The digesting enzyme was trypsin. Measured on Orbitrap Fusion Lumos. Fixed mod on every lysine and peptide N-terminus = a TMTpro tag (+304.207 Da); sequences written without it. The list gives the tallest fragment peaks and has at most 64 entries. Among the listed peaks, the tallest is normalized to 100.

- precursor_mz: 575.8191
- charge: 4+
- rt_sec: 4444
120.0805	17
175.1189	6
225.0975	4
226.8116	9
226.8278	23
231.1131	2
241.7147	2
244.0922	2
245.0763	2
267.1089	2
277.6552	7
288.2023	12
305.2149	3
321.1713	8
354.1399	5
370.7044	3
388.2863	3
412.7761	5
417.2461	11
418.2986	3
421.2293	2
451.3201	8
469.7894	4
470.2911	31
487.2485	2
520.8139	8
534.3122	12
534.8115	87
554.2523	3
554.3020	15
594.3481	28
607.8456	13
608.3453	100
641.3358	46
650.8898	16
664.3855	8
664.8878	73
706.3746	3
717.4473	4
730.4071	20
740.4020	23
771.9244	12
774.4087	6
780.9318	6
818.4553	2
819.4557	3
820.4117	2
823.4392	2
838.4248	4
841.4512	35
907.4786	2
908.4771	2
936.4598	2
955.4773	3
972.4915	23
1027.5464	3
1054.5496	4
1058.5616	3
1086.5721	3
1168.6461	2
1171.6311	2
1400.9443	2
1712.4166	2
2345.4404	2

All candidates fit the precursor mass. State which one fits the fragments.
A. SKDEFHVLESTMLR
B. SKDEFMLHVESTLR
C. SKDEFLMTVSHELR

C = SKDEFLMTVSHELR. Series b and y, matched ions: 6 for A, 9 for B and 19 for C.

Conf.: 0.99
Peak identities:
120.0805 → imm F
175.1189 → y1
225.0975 → SH internal
245.0763 → DE internal
267.1089 → HE internal
277.6552 → y4²⁺
288.2023 → y2
305.2149 → whole tag
321.1713 → y5²⁺
354.1399 → SHE internal
370.7044 → y6²⁺
412.7761 → b2²⁺
417.2461 → y3
421.2293 → y7²⁺
470.2911 → b3²⁺
534.8115 → b4²⁺
554.3020 → y4
608.3453 → b5²⁺
641.3358 → y5
664.8878 → b6²⁺
730.4071 → b7²⁺
740.4020 → y6
771.9244 → b8-H2O²⁺
780.9318 → b8²⁺
823.4392 → y7-H2O
841.4512 → y7
972.4915 → y8